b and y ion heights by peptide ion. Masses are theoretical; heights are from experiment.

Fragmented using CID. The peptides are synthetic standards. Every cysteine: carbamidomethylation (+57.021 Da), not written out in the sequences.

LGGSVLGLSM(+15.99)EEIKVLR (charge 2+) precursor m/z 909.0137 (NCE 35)
  288.203=6 [y2]
  315.166=3 [b4]
  387.271=24 [y3]
  414.235=10 [b5]
  515.366=25 [y4]
  517.289=3 [y8(2+)]
  527.319=8 [b6]
  560.805=3 [y9(2+)]
  584.340=6 [b7]
  617.347=5 [y10(2+)]
  628.450=22 [y5]
  645.858=10 [y11(2+)]
  697.424=11 [b8]
  702.400=39 [y12(2+)]
  715.882=2 [b14(2+)]
  751.934=6 [y13(2+)]
  757.493=19 [y6]
  765.416=6 [b15(2+)]
  784.456=4 [b9]
  795.450=19 [y14(2+)]
  823.961=11 [y15(2+)]
  852.472=14 [y16(2+)]
  886.536=14 [y7]
  931.492=3 [b10]
  1033.571=21 [y8]
  1060.534=6 [b11]
  1120.603=91 [y9]
  1189.577=12 [b12]
  1233.687=30 [y10]
  1290.709=100 [y11]
  1302.661=8 [b13]
  1403.793=30 [y12]
  1430.756=8 [b14]
  1502.861=2 [y13]
  1529.824=7 [b15]
  1589.893=1 [y14]
  1642.908=11 [b16]

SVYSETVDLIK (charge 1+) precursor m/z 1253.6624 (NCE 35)
  350.171=1 [b3]
  373.281=11 [y3]
  437.203=4 [b4]
  488.308=62 [y4]
  566.246=12 [b5]
  587.376=33 [y5]
  667.293=27 [b6]
  688.424=64 [y6]
  766.362=23 [b7]
  817.467=24 [y7]
  881.389=100 [b8]
  904.499=36 [y8]
  994.473=70 [b9]
  1067.562=57 [y9]
  1107.557=28 [b10]
  1166.630=3 [y10]

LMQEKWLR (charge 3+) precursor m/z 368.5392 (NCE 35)
  144.605=1 [y2(2+)]
  175.119=1 [y1]
  237.645=2 [y3(2+)]
  245.132=8 [b2]
  288.203=4 [y2]
  301.692=2 [y4(2+)]
  315.668=1 [b5(2+)]
  373.190=1 [b3]
  408.707=1 [b6(2+)]
  430.243=66 [y6(2+)]
  465.249=1 [b7(2+)]
  474.282=7 [y3]
  495.763=100 [y7(2+)]
  502.233=1 [b4]
  602.377=1 [y4]
  630.328=1 [b5]
  731.420=1 [y5]
  816.407=1 [b6]
  859.478=1 [y6]

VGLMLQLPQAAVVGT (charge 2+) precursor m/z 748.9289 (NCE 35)
  270.181=3 [b3]
  276.155=17 [y3]
  375.224=7 [y4]
  401.222=7 [b4]
  446.261=3 [y5]
  514.306=22 [b5]
  517.298=3 [y6]
  642.364=66 [b6]
  645.357=2 [y7]
  742.409=11 [y8]
  755.448=55 [b7]
  852.501=2 [b8]
  855.493=46 [y9]
  980.560=7 [b9]
  983.552=10 [y10]
  1051.597=11 [b10]
  1096.636=10 [y11]
  1122.634=36 [b11]
  1221.702=100 [b12]
  1227.677=3 [y12]
  1320.771=13 [b13]
  1377.792=1 [b14]

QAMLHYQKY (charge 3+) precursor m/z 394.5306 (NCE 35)
  182.081=11 [y1]
  200.103=1 [b2]
  219.621=1 [y3(2+)]
  291.147=4 [b5(2+)]
  301.153=5 [y4(2+)]
  310.176=1 [y2]
  331.143=1 [b3]
  369.682=58 [y5(2+)]
  426.224=100 [y6(2+)]
  436.708=2 [b7(2+)]
  438.235=3 [y3]
  444.228=1 [b4]
  491.744=53 [y7(2+)]
  527.263=6 [y8(2+)]
  581.286=1 [b5]
  601.298=11 [y4]
  738.357=1 [y5]
  744.350=1 [b6]
  851.441=1 [y6]

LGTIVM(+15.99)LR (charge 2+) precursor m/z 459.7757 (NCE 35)
  171.113=5 [b2]
  175.119=4 [y1]
  267.657=1 [y4(2+)]
  272.160=14 [b3]
  288.203=7 [y2]
  324.199=4 [y5(2+)]
  374.723=38 [y6(2+)]
  385.245=21 [b4]
  403.234=3 [y7(2+)]
  435.238=25 [y3]
  484.313=9 [b5]
  534.307=100 [y4]
  631.348=4 [b6]
  647.391=27 [y5]
  744.432=4 [b7]
  748.439=18 [y6]
  805.460=9 [y7]

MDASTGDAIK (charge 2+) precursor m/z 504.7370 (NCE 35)
  147.113=4 [y1]
  247.075=50 [b2]
  252.145=1 [y5(2+)]
  260.197=4 [y2]
  318.112=30 [b3]
  331.234=13 [y3]
  346.185=5 [y7(2+)]
  405.144=14 [b4]
  439.217=3 [y9(2+)]
  563.213=2 [b6]
  604.330=42 [y6]
  678.240=7 [b7]
  691.362=50 [y7]
  749.277=5 [b8]
  762.399=100 [y8]
  862.361=18 [b9]
  877.426=46 [y9]

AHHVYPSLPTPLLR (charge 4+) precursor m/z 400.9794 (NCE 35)
  116.059=1 [b3(3+)]
  144.605=1 [y2(2+)]
  149.082=1 [b4(3+)]
  175.119=15 [y1]
  201.147=3 [y3(2+)]
  203.436=1 [b5(3+)]
  209.103=6 [b2]
  223.119=4 [b4(2+)]
  249.674=22 [y4(2+)]
  288.203=11 [y2]
  300.197=1 [y5(2+)]
  302.492=2 [b8(3+)]
  304.651=100 [b5(2+)]
  334.843=5 [b9(3+)]
  346.162=15 [b3]
  348.724=5 [y6(2+)]
  353.177=16 [b6(2+)]
  368.526=43 [b10(3+)]
  401.287=5 [y3]
  405.266=1 [y7(2+)]
  438.572=1 [b12(3+)]
  445.231=37 [b4]
  453.235=25 [b8(2+)]
  464.938=3 [y12(3+)]
  476.266=1 [b13(3+)]
  497.308=4 [y9(2+)]
  498.340=30 [y4]
  501.761=7 [b9(2+)]
  510.624=3 [y13(3+)]
  552.285=28 [b10(2+)]
  599.388=1 [y5]
  608.294=11 [b5]
  628.374=1 [y11(2+)]
  657.354=1 [b12(2+)]
  696.440=1 [y6]
  696.904=1 [y12(2+)]
  705.347=1 [b6]
  713.896=1 [b13(2+)]
  792.379=3 [b7]
  809.524=1 [y7]
  905.463=1 [b8]

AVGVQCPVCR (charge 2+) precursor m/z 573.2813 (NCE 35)
  171.113=4 [b2]
  175.119=3 [y1]
  228.134=13 [b3]
  327.203=21 [b4]
  335.150=13 [y2]
  346.154=1 [y5(2+)]
  410.184=27 [y6(2+)]
  434.218=2 [y3]
  455.261=17 [b5]
  459.718=8 [y7(2+)]
  488.229=61 [y8(2+)]
  531.271=60 [y4]
  537.763=8 [y9(2+)]
  615.292=16 [b6]
  691.301=82 [y5]
  712.345=1 [b7]
  811.413=7 [b8]
  819.360=100 [y6]
  918.428=4 [y7]
  971.444=7 [b9]
  975.450=27 [y8]
  1074.518=1 [y9]

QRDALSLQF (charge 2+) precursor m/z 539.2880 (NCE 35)
  166.086=5 [y1]
  236.119=1 [b4(2+)]
  285.167=2 [b2]
  294.145=17 [y2]
  336.177=1 [b6(2+)]
  392.719=15 [b7(2+)]
  400.194=5 [b3]
  407.229=7 [y3]
  456.749=100 [b8(2+)]
  471.231=3 [b4]
  494.261=13 [y4]
  584.315=26 [b5]
  607.345=2 [y5]
  671.347=17 [b6]
  678.382=1 [y6]
  784.431=35 [b7]
  793.409=1 [y7]
  912.490=12 [b8]
  949.510=1 [y8]

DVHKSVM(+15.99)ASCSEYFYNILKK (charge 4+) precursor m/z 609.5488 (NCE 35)
  189.768=1 [b5(3+)]
  205.811=1 [y5(3+)]
  215.103=4 [b2]
  251.192=1 [y4(2+)]
  260.166=2 [y6(3+)]
  271.802=1 [b7(3+)]
  275.208=3 [y2]
  284.148=2 [b5(2+)]
  308.213=2 [y5(2+)]
  309.188=1 [y7(3+)]
  324.492=2 [b9(3+)]
  352.162=5 [b3]
  363.543=1 [y8(3+)]
  388.292=6 [y3]
  389.745=6 [y6(2+)]
  407.200=6 [b7(2+)]
  435.568=1 [y10(3+)]
  442.718=3 [b8(2+)]
  449.860=3 [b12(3+)]
  463.279=10 [y7(2+)]
  480.257=5 [b4]
  486.234=4 [b9(2+)]
  488.911=3 [y11(3+)]
  501.376=5 [y4]
  504.215=3 [b13(3+)]
  541.601=7 [y13(3+)]
  544.811=18 [y8(2+)]
  553.238=8 [b14(3+)]
  567.289=9 [b5]
  590.613=23 [y14(3+)]
  607.592=1 [b15(3+)]
  615.419=5 [y5]
  623.636=3 [y15(3+)]
  645.606=4 [b16(3+)]
  652.646=7 [y16(3+)]
  652.848=7 [y10(2+)]
  666.357=7 [b6]
  674.287=28 [b12(2+)]
  683.301=11 [b17(3+)]
  695.345=31 [y17(3+)]
  720.996=6 [b18(3+)]
  732.863=12 [y11(2+)]
  741.031=100 [y18(3+)]
  755.819=23 [b13(2+)]
  774.054=3 [y19(3+)]
  776.379=20 [y12(2+)]
  778.482=26 [y6]
  811.898=26 [y13(2+)]
  813.392=10 [b7]
  829.353=11 [b14(2+)]
  884.429=2 [b8]
  885.415=7 [y14(2+)]
  910.885=2 [b15(2+)]
  925.551=14 [y7]
  934.950=2 [y15(2+)]
  967.906=5 [b16(2+)]
  971.461=2 [b9]
  1024.448=4 [b17(2+)]
  1042.513=1 [y17(2+)]
  1080.990=4 [b18(2+)]
  1088.614=7 [y8]
  1131.492=1 [b10]
  1160.577=1 [y19(2+)]
  1217.656=1 [y9]
  1218.524=1 [b11]
  1304.688=1 [y10]
  1347.567=1 [b12]
  1510.630=1 [b13]
  1551.751=1 [y12]
  1622.788=1 [y13]

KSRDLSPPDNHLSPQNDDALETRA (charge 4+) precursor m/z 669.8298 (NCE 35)
  200.787=1 [b5(3+)]
  216.134=1 [b2]
  229.798=3 [b6(3+)]
  244.135=2 [b4(2+)]
  246.156=3 [y2]
  262.149=1 [b7(3+)]
  295.169=12 [y5(2+)]
  330.687=4 [y6(2+)]
  332.842=1 [b9(3+)]
  344.193=7 [b6(2+)]
  347.204=28 [y3]
  370.856=2 [b10(3+)]
  372.235=2 [b3]
  388.201=4 [y7(2+)]
  392.719=8 [b7(2+)]
  416.542=5 [b11(3+)]
  441.246=6 [b8(2+)]
  445.714=5 [y8(2+)]
  454.237=8 [b12(3+)]
  476.246=86 [y4]
  483.248=14 [b13(3+)]
  487.262=4 [b4]
  498.759=13 [b9(2+)]
  502.736=7 [y9(2+)]
  515.599=9 [b14(3+)]
  558.285=30 [b15(3+)]
  566.765=5 [y10(2+)]
  589.330=90 [y5]
  596.299=32 [b16(3+)]
  599.278=11 [y16(3+)]
  600.346=4 [b5]
  615.291=65 [y11(2+)]
  624.310=28 [b11(2+)]
  631.629=8 [y17(3+)]
  634.642=73 [b17(3+)]
  658.807=11 [y12(2+)]
  660.367=71 [y6]
  663.980=7 [y18(3+)]
  680.852=16 [b12(2+)]
  687.378=13 [b6]
  696.663=100 [b19(3+)]
  715.350=35 [y13(2+)]
  724.368=99 [b13(2+)]
  730.686=3 [y20(3+)]
  734.358=70 [b20(3+)]
  772.894=5 [b14(2+)]
  775.394=35 [y7]
  777.372=34 [b21(3+)]
  784.431=4 [b7]
  811.054=6 [b22(3+)]
  836.924=40 [b15(2+)]
  840.900=5 [y15(2+)]
  850.072=11 [y23(3+)]
  863.088=2 [b23(3+)]
  890.421=19 [y8]
  893.945=14 [b16(2+)]
  898.414=3 [y16(2+)]
  946.940=6 [y17(2+)]
  951.459=13 [b17(2+)]
  995.467=9 [y18(2+)]
  996.511=8 [b9]
  1004.464=17 [y9]
  1008.972=9 [b18(2+)]
  1044.491=54 [b19(2+)]
  1095.525=3 [y20(2+)]
  1110.554=1 [b10]
  1132.523=1 [y10]
  1165.554=1 [b21(2+)]
  1229.576=2 [y11]
  1316.608=1 [y12]
  1429.692=1 [y13]
  1566.751=1 [y14]